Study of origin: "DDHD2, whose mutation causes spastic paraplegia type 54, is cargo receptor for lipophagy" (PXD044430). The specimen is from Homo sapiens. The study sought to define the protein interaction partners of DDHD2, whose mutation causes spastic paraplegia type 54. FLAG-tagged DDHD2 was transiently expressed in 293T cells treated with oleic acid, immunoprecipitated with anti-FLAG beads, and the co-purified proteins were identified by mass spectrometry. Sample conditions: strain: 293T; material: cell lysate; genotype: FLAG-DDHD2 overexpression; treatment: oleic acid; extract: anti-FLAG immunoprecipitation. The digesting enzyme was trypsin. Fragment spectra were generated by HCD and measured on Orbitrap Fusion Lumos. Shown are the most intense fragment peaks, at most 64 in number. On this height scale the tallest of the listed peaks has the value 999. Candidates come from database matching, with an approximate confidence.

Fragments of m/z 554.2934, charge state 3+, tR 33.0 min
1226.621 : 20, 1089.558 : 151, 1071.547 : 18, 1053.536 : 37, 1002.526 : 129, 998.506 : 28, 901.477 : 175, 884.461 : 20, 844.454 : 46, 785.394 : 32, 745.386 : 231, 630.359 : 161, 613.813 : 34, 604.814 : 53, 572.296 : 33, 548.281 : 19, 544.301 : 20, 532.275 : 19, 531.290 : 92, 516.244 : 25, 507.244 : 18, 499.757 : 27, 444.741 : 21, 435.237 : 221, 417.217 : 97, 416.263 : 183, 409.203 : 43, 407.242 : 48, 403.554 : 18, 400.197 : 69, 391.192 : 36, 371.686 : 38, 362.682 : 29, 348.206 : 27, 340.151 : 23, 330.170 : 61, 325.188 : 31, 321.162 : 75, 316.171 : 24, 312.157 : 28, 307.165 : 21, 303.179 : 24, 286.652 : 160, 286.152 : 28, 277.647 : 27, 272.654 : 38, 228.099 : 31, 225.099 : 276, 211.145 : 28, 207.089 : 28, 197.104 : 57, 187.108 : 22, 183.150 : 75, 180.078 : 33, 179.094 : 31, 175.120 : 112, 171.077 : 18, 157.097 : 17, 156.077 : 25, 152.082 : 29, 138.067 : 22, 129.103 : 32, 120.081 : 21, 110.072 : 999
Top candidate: HSPLHSTGVDVDLQR 90%
Modified residues: none | Mass error: +15.3 ppm | Explained intensity: 82% | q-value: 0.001 | Source protein: Triacylglycerol hydrolase DDHD2 (DDHD2, O94830) | Residues: 273-287 | Species: Homo sapiens | Measured neutral mass: 1659.858 Da | Peptide ends: one end was not made by the enzyme
Ion assignments: 175.120 y1, 303.179 y2, 416.263 y3, 531.290 y4, 630.359 y5, 745.386 y6, 844.454 y7, 901.477 y8, 1002.526 y9, 1089.558 y10, 1226.621 y11, 613.813 y11++, 225.099 b2, 435.237 b4, 572.296 b5, 286.652 b5++, 330.170 b6++, 409.203 b8++, 286.152 y2-NH3, 1071.547 y10-H2O, 207.089 b2-H2O, 277.647 b5-H2O++, 321.162 b6-H2O++, 371.686 b7-H2O++, 400.197 b8-H2O++, 507.244 b10-H2O++, 197.104 a2, 407.242 a4, 544.301 a5, 548.281 parent-H2O+++, 129.103 internal GV-CO, 157.097 internal GV, 183.150 internal PL-CO, 211.145 internal PL, 348.206 internal PLH, 110.072 imm. H